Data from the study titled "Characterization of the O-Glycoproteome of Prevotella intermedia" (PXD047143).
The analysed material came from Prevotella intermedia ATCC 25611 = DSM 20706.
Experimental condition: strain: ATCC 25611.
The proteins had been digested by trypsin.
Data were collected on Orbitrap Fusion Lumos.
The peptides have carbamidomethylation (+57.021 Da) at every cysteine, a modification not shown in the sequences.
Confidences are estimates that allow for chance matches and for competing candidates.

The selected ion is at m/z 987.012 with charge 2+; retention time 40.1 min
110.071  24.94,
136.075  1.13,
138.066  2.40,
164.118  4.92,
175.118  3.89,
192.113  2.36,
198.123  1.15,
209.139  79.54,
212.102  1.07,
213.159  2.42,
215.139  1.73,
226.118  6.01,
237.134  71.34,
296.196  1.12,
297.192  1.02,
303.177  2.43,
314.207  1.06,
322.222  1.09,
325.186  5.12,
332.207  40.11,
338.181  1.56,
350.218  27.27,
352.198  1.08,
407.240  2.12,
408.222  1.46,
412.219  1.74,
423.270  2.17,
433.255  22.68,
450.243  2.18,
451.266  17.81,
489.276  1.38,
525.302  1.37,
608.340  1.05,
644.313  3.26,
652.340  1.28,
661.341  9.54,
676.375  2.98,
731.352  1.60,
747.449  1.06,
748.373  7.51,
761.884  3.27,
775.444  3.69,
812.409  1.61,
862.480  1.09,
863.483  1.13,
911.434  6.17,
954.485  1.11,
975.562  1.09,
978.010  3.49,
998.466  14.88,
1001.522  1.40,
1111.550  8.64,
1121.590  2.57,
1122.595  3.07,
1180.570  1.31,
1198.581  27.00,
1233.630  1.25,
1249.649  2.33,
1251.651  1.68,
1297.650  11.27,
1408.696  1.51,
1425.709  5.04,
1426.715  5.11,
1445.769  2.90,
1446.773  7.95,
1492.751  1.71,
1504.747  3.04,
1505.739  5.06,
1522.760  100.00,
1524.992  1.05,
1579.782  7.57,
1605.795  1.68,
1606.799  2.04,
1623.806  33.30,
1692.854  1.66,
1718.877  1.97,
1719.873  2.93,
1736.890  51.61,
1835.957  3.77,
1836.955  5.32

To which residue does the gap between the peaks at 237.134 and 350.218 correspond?
Difference 113.084, in line with leucine or isoleucine (L/I) (residue mass 113.084).

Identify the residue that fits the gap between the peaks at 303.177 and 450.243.
The spacing of 147.066 matches phenylalanine (F), whose residue mass is 147.068.

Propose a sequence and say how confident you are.
HVITPQVSLSYSPNFGAR 0.99

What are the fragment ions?
immonium H at 110.071; immonium Y at 136.075; y1 at 175.118; internal-PQ-CO at 198.123; a2 at 209.139; internal-PN at 212.102; internal-VI at 213.159; internal-IT at 215.139; internal-PQ at 226.118; b2 at 237.134; internal-VIT-H2O at 296.196; y3 at 303.177; internal-VIT at 314.207; a3 at 322.222; internal-PQV at 325.186; b3-H2O at 332.207; b3 at 350.218; internal-PQVS at 412.219; a4 at 423.270; b4-H2O at 433.255; y4 at 450.243; b4 at 451.266; internal-PQVSL at 525.302; y6-NH3 at 644.313; y6 at 661.341; b6 at 676.375; a7 at 747.449; y7 at 748.373; y14^2+ at 761.884; b7 at 775.444; y15^2+ at 812.409; b8 at 862.480; b8 isotope at 863.483; y8 at 911.434; b9 at 975.562; p-H2O^2+ at 978.010; y9 at 998.466; y10 at 1111.550; y11-H2O at 1180.570; y11 at 1198.581; y12 at 1297.650; y13 at 1425.709; y13 isotope at 1426.715; y14-H2O at 1504.747; y14-NH3 at 1505.739; y14 at 1522.760; y15-H2O at 1605.795; y15-H2O isotope at 1606.799; y15 at 1623.806; y16-H2O at 1718.877; y16-NH3 at 1719.873; y16 at 1736.890; y17 at 1835.957; y17 isotope at 1836.955
Likely co-fragmented peptide: AYSGM[+15.9949]PVQGAEVLYTVNR (2+, m/z 985.98): y4 at 489.276; y5 at 652.340; y10 at 1121.590; y11 at 1249.649; y13 at 1445.769